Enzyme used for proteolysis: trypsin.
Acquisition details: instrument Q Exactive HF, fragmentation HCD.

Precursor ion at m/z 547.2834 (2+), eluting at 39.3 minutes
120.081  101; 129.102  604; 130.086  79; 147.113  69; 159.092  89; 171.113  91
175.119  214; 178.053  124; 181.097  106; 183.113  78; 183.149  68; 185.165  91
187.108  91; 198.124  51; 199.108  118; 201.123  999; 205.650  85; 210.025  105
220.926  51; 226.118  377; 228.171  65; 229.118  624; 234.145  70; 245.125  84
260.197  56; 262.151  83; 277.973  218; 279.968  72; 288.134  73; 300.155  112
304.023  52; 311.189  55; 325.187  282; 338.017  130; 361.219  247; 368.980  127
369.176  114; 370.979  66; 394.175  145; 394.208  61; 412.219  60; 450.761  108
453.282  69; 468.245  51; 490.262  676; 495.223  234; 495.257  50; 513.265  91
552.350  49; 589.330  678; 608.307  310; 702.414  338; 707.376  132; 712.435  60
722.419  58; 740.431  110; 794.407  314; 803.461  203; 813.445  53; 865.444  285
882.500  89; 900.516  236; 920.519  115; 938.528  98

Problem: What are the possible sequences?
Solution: DLASVLTC[+57.0215]SK, 0.99

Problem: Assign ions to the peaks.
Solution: 129.102: y(1)-H2O | 130.086: y(1)-NH3 | 147.113: y(1) | 201.123: a(2) | 229.118: b(2) | 234.145: y(2) | 300.155: b(3) | 369.176: b(4)-H2O | 394.175: y(3) | 468.245: b(5)-H2O | 495.223: y(4) | 608.307: y(5) | 707.376: y(6) | 794.407: y(7) | 865.444: y(8)
Probable second peptide in the scan: KVPQVSTPTLVEVSR/3 at m/z 547.32, with 175.119: y(1) | 228.171: b(2) | 262.151: y(2) | 361.219: y(3) | 453.282: b(4) | 490.262: y(4) | 552.350: b(5) | 589.330: y(5) | 702.414: y(6) | 740.431: b(7) | 803.461: y(7) | 900.516: y(8) | 938.528: b(9)